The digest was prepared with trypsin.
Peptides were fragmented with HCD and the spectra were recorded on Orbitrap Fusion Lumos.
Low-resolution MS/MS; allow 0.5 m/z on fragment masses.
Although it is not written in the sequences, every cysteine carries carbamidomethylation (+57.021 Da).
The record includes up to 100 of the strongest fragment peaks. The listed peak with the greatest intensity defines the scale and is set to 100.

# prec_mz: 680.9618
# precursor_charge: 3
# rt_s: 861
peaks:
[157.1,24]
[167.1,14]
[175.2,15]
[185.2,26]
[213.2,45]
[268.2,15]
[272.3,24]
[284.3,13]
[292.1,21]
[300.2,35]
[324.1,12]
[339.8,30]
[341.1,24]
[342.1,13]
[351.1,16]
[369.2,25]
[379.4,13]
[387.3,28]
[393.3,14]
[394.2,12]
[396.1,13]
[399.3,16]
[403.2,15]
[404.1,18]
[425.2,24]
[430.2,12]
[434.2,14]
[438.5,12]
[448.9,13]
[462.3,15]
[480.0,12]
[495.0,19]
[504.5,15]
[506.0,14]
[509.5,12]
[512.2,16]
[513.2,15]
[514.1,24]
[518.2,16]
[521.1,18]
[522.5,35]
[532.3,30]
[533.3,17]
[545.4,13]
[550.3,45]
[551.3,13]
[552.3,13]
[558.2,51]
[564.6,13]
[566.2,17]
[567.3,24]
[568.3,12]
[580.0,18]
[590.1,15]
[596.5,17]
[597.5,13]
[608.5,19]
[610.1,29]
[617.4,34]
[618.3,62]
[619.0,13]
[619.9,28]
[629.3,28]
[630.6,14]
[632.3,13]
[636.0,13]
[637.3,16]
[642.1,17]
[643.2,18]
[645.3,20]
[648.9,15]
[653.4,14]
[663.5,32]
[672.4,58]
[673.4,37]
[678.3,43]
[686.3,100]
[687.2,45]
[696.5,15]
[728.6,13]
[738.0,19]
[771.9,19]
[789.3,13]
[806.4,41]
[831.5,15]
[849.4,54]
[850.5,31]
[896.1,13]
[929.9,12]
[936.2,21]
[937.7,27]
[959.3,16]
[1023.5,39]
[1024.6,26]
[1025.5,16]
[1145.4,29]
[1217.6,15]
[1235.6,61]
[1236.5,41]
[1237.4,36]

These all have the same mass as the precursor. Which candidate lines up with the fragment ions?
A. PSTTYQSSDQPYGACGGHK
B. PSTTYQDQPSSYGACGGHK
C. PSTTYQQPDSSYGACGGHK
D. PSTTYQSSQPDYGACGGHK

C, i.e. PSTTYQQPDSSYGACGGHK. Totals of matched b and y ions: 11 for A, 14 for B, 17 for C and 11 for D.

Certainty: firm
Marked peaks:
157.1 a2
167.1 b2-H2O
185.2 b2
268.2 b3-H2O
284.3 y2
369.2 b4-H2O
425.2 y8++
512.2 y10++
550.3 b5
551.3 b5 M+1
558.2 y5
618.3 y12++
629.3 y6
678.3 b6 or b12++
686.3 y7
687.2 y7 M+1
789.3 b7-NH3
806.4 b7
849.4 y8
850.5 y8 M+1
1023.5 y10
1024.6 y10 M+1
1235.6 y12
1236.5 y12 M+1